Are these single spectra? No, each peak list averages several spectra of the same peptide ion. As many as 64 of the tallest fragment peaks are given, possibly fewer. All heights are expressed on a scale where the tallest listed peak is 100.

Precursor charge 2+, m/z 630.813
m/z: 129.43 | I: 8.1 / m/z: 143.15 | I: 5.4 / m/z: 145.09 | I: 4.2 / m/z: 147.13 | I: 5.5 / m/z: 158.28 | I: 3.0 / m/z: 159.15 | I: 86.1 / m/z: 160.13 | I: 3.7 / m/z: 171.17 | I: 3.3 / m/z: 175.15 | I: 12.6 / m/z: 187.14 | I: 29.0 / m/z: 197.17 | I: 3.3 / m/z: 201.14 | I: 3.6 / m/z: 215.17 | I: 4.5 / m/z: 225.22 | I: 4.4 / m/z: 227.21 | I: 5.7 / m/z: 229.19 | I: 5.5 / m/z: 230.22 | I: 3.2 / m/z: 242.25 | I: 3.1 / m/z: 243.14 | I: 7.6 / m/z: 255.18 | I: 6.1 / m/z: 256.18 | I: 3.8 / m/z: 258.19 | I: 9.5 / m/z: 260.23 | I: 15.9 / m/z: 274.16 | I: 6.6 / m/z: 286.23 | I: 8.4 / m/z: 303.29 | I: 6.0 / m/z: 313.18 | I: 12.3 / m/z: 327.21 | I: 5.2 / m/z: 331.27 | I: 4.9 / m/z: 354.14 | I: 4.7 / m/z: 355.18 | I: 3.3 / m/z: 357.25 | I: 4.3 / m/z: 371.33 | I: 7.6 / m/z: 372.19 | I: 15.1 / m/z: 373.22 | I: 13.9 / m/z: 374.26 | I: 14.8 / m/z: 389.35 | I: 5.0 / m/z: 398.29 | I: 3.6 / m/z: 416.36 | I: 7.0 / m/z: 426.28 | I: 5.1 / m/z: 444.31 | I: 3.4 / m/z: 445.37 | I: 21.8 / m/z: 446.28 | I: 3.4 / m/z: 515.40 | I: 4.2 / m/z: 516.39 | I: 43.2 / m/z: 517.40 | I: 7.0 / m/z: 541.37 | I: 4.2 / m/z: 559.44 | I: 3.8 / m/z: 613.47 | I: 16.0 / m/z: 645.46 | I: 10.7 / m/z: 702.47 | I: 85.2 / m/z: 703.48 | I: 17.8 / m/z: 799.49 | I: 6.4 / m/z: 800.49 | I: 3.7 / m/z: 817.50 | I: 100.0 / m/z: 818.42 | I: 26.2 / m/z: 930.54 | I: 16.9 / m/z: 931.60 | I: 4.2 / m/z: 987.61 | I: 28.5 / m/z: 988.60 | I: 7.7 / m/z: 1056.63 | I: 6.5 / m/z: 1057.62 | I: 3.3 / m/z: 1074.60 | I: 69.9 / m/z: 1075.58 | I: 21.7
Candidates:
1) SVSGLDGEAAAQR (0.99)
Molecular formula: C50H85N17O21; Monoisotopic mass: 1259.6106 Da; Bond coverage: 10 of 12; Stretches of unproven order: S1-V2, A11-Q12
Assigned peaks:
y(1)-NH3: 158.28
a(2): 159.15
y(1): 175.15
b(2): 187.14
b(3): 274.16
y(2)-NH3: 286.23
b(4)-H2O: 313.18
b(4): 331.27
y(3)-NH3: 357.25
y(3): 374.26
a(5): 416.36
b(5)-H2O: 426.28
b(5): 444.31
y(4): 445.37
y(4) M+1: 446.28
y(5): 516.39
y(5) M+1: 517.40
b(6)-H2O: 541.37
b(6): 559.44
y(6): 645.46
y(7): 702.47
y(7) M+1: 703.48
y(8)-H2O: 799.49
y(8): 817.50
y(8) M+1: 818.42
y(9): 930.54
y(9) M+1: 931.60
y(10): 987.61
y(10) M+1: 988.60
y(11)-H2O: 1056.63
y(11): 1074.60
y(11) M+1: 1075.58

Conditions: The sample originates from Zea mays. Method used for fragmentation: HCD. Fragment tolerance: 0.5 m/z.